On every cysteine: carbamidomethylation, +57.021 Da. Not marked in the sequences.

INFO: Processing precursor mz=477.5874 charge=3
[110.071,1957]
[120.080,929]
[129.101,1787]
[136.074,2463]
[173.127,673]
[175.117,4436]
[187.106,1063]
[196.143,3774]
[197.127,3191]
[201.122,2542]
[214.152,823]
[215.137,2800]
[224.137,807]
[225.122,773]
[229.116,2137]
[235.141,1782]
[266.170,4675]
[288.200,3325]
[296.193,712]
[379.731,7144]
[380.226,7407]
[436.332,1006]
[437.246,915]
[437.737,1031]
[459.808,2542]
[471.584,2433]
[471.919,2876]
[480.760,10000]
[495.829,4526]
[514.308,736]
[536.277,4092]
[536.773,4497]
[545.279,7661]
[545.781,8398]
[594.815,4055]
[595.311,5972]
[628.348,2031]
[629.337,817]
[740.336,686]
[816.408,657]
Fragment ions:
175.117	y1 +R
266.170	y4^2 +SLR
379.731	y6^2 +IN
437.246	y7^2 +D
480.760	y8^2 +S
545.279	y9^2 +E
594.815	y10^2 +V
514.308	y4-NH3
628.348	y5-NH3
536.277	y9-H2O^2
536.773	y9-NH3^2
225.122	b2-H2O
215.137	a2
471.584	parent-H2O^3
173.127	internal SL-CO
201.122	internal SL
229.116	internal VE
471.919	parent-H2O^3+i
545.781	y9^2+i
595.311	y10^2+i
Rank 1: Q[+0.9840]LVESDINSLRR
Conf.: 0.85
Other possibilities: QLVESDINSLRR selected as M+1 [0.10]
Either deamidation, or the instrument picked a heavier isotope.
PTMs: deamidation on Q1; Precursor mass error: -8.5 ppm; Intensity explained: 66%; Bond coverage: 7 of 11; From protein: Keratin, type I cuticular Ha3-II (KRT33B, Q14525); Location: 153-164; Precursor neutral mass: 1429.740 Da; Stretches of unproven order: Q1-L2, I7-N8, S9-R11

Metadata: This sample is of Homo sapiens origin. Enzymatic digestion was performed using trypsin. Ions fragmented via HCD.